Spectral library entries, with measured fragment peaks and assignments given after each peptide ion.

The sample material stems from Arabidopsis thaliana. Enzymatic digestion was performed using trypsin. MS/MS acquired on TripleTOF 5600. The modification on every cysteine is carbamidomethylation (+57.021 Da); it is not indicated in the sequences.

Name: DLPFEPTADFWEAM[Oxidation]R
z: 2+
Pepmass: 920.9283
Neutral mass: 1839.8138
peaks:
mz:1175.553 | h:999 | assignment:y10-CH4SO+
mz:1239.545 | h:675 | assignment:y10+
mz:374.169 | h:378 | assignment:PFE internal
mz:245.131 | h:297
mz:1304.582 | h:230 | assignment:y11-CH4SO+
mz:791.388 | h:162 | assignment:y6-CH4SO+
mz:217.134 | h:135
mz:1451.672 | h:135
mz:1078.510 | h:122
mz:1142.490 | h:115 | assignment:y9+
mz:1515.669 | h:115 | assignment:y12+
mz:1612.706 | h:115 | assignment:y13+
mz:1548.726 | h:113
mz:855.371 | h:112 | assignment:y6+
mz:602.272 | h:108 | assignment:b5+
mz:806.855 | h:108 | assignment:y13++
mz:970.411 | h:108 | assignment:y7+
mz:1368.594 | h:108 | assignment:y11+
mz:522.251 | h:98
mz:906.405 | h:95 | assignment:y7-CH4SO+
mz:385.182 | h:95
mz:326.178 | h:95
mz:1157.543 | h:95
mz:489.208 | h:81
mz:708.315 | h:81 | assignment:y5+
mz:977.459 | h:81
mz:1041.454 | h:81 | assignment:y8+
mz:445.222 | h:71
mz:393.204 | h:67
mz:1131.533 | h:67
mz:443.195 | h:58
mz:498.288 | h:58
mz:329.172 | h:54
mz:346.170 | h:54
mz:559.206 | h:54
mz:277.124 | h:54
mz:455.218 | h:48
mz:1239.604 | h:46
mz:604.294 | h:45
mz:644.315 | h:45 | assignment:y5-CH4SO+
mz:387.116 | h:44
mz:314.168 | h:44
mz:316.155 | h:44
mz:461.157 | h:44
mz:663.918 | h:41
mz:412.086 | h:41
mz:1776.466 | h:41
mz:229.137 | h:41
mz:241.067 | h:41
mz:539.112 | h:41
mz:588.286 | h:41
mz:613.356 | h:41
mz:690.381 | h:41
mz:808.357 | h:41
mz:120.079 | h:40 | assignment:imm. F
mz:308.164 | h:40 | assignment:b3-H2O+
mz:532.240 | h:40 | assignment:PTADF internal
mz:1103.585 | h:40
mz:1350.563 | h:40 | assignment:y11-H2O+
mz:1479.695 | h:40
mz:811.332 | h:32
mz:1091.480 | h:32
mz:793.382 | h:31
mz:1010.448 | h:31
//
Match confidence: 0.98

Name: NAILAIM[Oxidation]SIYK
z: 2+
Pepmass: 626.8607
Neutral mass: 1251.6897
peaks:
mz:954.532 | h:999 | assignment:y8+
mz:841.456 | h:918 | assignment:y7+
mz:299.173 | h:792 | assignment:b3+
mz:890.535 | h:558 | assignment:y8-CH4SO+
mz:1067.612 | h:431 | assignment:y9+
mz:770.412 | h:360 | assignment:y6+
mz:952.453 | h:320
mz:777.456 | h:312 | assignment:y7-CH4SO+
mz:186.088 | h:220 | assignment:b2+
mz:623.287 | h:205
mz:1003.632 | h:185
mz:158.092 | h:175 | assignment:a2+
mz:706.414 | h:175 | assignment:y6-CH4SO+
mz:1065.521 | h:166
mz:824.390 | h:164
mz:657.338 | h:149 | assignment:y5+
mz:310.176 | h:138 | assignment:y2+
mz:510.289 | h:137 | assignment:y4+
mz:514.256 | h:129
mz:823.400 | h:128
mz:281.164 | h:115 | assignment:b3-H2O+
mz:1148.636 | h:115
mz:738.430 | h:106
mz:370.207 | h:94
mz:282.146 | h:92 | assignment:b3-NH3+
mz:412.261 | h:91 | assignment:b4+
mz:807.420 | h:91
mz:187.106 | h:81
mz:476.214 | h:81
mz:483.282 | h:81
mz:532.296 | h:80
mz:860.513 | h:80
mz:227.180 | h:80
mz:342.176 | h:72
mz:1071.602 | h:71
mz:332.154 | h:69
mz:235.095 | h:68
mz:737.405 | h:61
mz:185.130 | h:61 | assignment:AI internal
mz:1251.629 | h:60
mz:298.220 | h:60
mz:450.262 | h:60
mz:261.126 | h:58 | assignment:IM[Oxidation] internal
mz:419.196 | h:58 | assignment:AIM[Oxidation]S internal
mz:411.235 | h:57
mz:645.350 | h:57
mz:141.066 | h:57
mz:313.138 | h:57
mz:330.163 | h:57
mz:443.226 | h:57
mz:593.319 | h:57
mz:805.456 | h:57
mz:964.521 | h:57
mz:157.124 | h:56
mz:355.202 | h:52
mz:959.650 | h:50
mz:264.141 | h:49
mz:520.247 | h:49
mz:369.214 | h:46
mz:348.164 | h:46
mz:617.379 | h:46
mz:399.234 | h:46
mz:423.261 | h:46 | assignment:y3+
mz:486.281 | h:46
//
Match confidence: 0.99

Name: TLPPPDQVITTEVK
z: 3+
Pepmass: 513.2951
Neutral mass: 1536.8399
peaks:
mz:577.322 | h:999 | assignment:y5+
mz:662.372 | h:875 | assignment:y12++
mz:535.255 | h:669 | assignment:PPPDQ internal
mz:634.323 | h:649 | assignment:PPPDQV internal
mz:690.399 | h:613 | assignment:y6+
mz:613.835 | h:488 | assignment:y11++
mz:187.143 | h:366 | assignment:a2+
mz:749.412 | h:322
mz:1129.615 | h:302 | assignment:y10+
mz:847.446 | h:284
mz:783.428 | h:284
mz:789.477 | h:284 | assignment:y7+
mz:476.271 | h:282 | assignment:y4+
mz:407.193 | h:252 | assignment:PPPD internal
mz:246.186 | h:222 | assignment:y2+
mz:606.325 | h:222
mz:438.198 | h:165 | assignment:PPDQ internal
mz:747.425 | h:162
mz:215.144 | h:160 | assignment:b2+
mz:537.256 | h:146
mz:147.109 | h:142
mz:653.313 | h:131
mz:1060.543 | h:120
mz:357.205 | h:120
mz:619.283 | h:120
mz:830.446 | h:120 | assignment:b8-H2O+
mz:1177.603 | h:107
mz:381.176 | h:106
mz:214.143 | h:105
mz:332.153 | h:105
mz:280.150 | h:100
mz:341.144 | h:100
mz:375.221 | h:100 | assignment:y3+
mz:393.203 | h:100
mz:731.371 | h:100 | assignment:b7-H2O+
mz:553.281 | h:91
mz:899.562 | h:91
mz:565.319 | h:85 | assignment:y10++
mz:507.251 | h:82
mz:367.157 | h:81
mz:126.057 | h:80
mz:261.084 | h:80
mz:299.110 | h:80
mz:395.257 | h:80
mz:440.210 | h:80
mz:517.254 | h:80
mz:616.313 | h:80
mz:617.300 | h:80
mz:721.370 | h:80
mz:825.398 | h:80
mz:917.499 | h:71
mz:1078.568 | h:60
mz:733.372 | h:60
mz:735.390 | h:45
mz:782.466 | h:45
mz:725.432 | h:40
mz:913.481 | h:40
mz:709.373 | h:40
mz:717.354 | h:40
mz:739.334 | h:40
mz:963.500 | h:40
mz:1111.679 | h:40
mz:1177.629 | h:40
mz:1226.680 | h:40 | assignment:y11+
//
Match confidence: 0.99

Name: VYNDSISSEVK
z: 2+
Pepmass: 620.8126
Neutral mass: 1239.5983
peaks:
mz:978.476 | h:999 | assignment:y9+
mz:235.146 | h:457 | assignment:a2+
mz:549.286 | h:421 | assignment:y5+
mz:864.434 | h:370 | assignment:y8+
mz:1141.559 | h:269 | assignment:y10+
mz:136.075 | h:223 | assignment:imm. Y
mz:662.380 | h:205 | assignment:y6+
mz:749.400 | h:196 | assignment:y7+
mz:1009.550 | h:156
mz:263.143 | h:154 | assignment:b2+
mz:689.393 | h:136
mz:227.121 | h:123
mz:462.258 | h:122 | assignment:y4+
mz:444.230 | h:111
mz:420.175 | h:105
mz:129.080 | h:105
mz:290.159 | h:98
mz:273.128 | h:98
mz:460.225 | h:98
mz:639.211 | h:98
mz:611.820 | h:98
mz:746.383 | h:98
mz:909.440 | h:98
mz:1239.393 | h:98
mz:571.283 | h:92 | assignment:y10++
mz:430.196 | h:74 | assignment:NDSI internal
mz:427.169 | h:74
mz:692.318 | h:74 | assignment:b6+
mz:1140.553 | h:74
mz:125.068 | h:73
mz:169.093 | h:73
mz:348.208 | h:73
mz:474.245 | h:73
mz:560.290 | h:73
mz:562.265 | h:73 | assignment:y10-H2O++
mz:664.314 | h:73
mz:668.476 | h:73
mz:722.330 | h:73
mz:878.428 | h:73
mz:961.442 | h:73 | assignment:y9-NH3+
mz:1203.464 | h:73
mz:2336.212 | h:73
mz:849.353 | h:56 | assignment:b8-NH3+
mz:1539.681 | h:49
mz:738.350 | h:49
mz:806.879 | h:49
mz:829.376 | h:49
mz:838.404 | h:49
mz:843.325 | h:49
mz:846.424 | h:49 | assignment:y8-H2O+
mz:989.474 | h:49
mz:1034.468 | h:49
mz:1124.491 | h:49 | assignment:y10-NH3+
//
Match confidence: 0.99